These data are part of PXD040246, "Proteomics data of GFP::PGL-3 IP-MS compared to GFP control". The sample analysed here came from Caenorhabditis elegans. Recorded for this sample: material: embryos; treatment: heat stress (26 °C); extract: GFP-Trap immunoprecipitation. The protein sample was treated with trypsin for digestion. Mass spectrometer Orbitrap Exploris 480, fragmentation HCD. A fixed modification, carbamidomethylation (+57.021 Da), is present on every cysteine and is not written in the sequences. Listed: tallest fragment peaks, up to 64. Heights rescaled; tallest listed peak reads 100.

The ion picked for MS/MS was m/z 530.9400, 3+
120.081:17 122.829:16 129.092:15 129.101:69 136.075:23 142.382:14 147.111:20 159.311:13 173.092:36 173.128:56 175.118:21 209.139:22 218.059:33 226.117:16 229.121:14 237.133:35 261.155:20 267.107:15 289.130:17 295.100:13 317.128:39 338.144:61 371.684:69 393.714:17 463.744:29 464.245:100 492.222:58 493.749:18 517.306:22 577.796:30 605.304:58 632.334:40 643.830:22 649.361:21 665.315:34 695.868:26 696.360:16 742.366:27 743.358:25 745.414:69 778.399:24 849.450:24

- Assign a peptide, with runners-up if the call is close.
  AEHVLDLAHIACNK, very strong

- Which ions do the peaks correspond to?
  129.101: y1-H2O+; 147.111: y1+; 173.092: a2+; 209.139: internal-HV-CO; 237.133: internal-HV; 261.155: y2+; 267.107: internal-EH; 338.144: b3+; 371.684: y6++; 463.744: y8++; 464.245: y12+++; 492.222: y4+; 493.749: b9++; 577.796: y10++; 605.304: y5+; 665.315: b6+; 695.868: y12++; 742.366: y6+; 778.399: b7+; 849.450: b8+